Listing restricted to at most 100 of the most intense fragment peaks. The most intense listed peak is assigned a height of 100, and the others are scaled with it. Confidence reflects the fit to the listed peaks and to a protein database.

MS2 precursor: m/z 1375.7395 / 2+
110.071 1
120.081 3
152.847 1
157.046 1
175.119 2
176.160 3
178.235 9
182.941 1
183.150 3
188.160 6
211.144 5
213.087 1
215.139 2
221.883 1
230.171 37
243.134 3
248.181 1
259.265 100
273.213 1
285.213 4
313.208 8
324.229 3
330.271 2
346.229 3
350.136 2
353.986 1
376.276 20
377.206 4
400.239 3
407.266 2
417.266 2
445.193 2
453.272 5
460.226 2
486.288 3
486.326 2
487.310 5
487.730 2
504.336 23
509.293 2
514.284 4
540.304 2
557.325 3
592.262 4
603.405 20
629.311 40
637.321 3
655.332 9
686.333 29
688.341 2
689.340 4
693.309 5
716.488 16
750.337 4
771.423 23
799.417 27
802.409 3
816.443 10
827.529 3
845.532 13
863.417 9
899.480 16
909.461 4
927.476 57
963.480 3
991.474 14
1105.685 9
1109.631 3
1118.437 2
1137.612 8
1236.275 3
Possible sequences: {"(+229.16)-M(+15.99)SNDGLQPLIESDFIEIVQK(+229.16)": 0.99}
Modified residues: a TMT 6/10/11-plex tag on the N-terminus, oxidation on M1 and a TMT 6/10/11-plex tag on K20; Elemental formula: C116[13C]8H202N26[15N]2O39S; Theoretical neutral mass: 2749.4614 Da; Error: +1.1 ppm; Intensity explained: 60%; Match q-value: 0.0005; Protein match: D-3-phosphoglycerate dehydrogenase (serA, P35136); Species: Bacillus subtilis; Residues the ladder does not order: S2-D4, P8-D13, F14-I15
Labelled peaks: 376.276 -> y1 | 504.336 -> y2 | 603.405 -> y3 | 716.488 -> y4 | 845.532 -> y5 | 1105.685 -> y7 | 377.206 -> b1 | 693.309 -> b4 | 750.337 -> b5 | 863.417 -> b6 | 991.474 -> b7 | 486.326 -> y2-H2O | 487.310 -> y2-NH3 | 400.239 -> b2-CH4SO | 514.284 -> b3-CH4SO | 629.311 -> b4-CH4SO | 686.333 -> b5-CH4SO | 799.417 -> b6-CH4SO | 927.476 -> b7-CH4SO | 1137.612 -> b9-CH4SO | 963.480 -> a7 | 324.229 -> internal-PLI | 350.136 -> internal-SDF | 445.193 -> internal-IESD | 453.272 -> internal-PLIE | 540.304 -> internal-PLIES | 655.332 -> internal-PLIESD | 120.081 -> imm F | 230.171 -> cleaved tag

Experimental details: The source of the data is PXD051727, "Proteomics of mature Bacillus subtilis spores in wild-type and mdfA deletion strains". The sample originates from Bacillus subtilis PY79. Sample conditions: strain: PY79; material: mature spores; extract: high pH reversed-phase peptide fraction; fraction: 3. Protease used: trypsin. The peptides were measured on Orbitrap Fusion.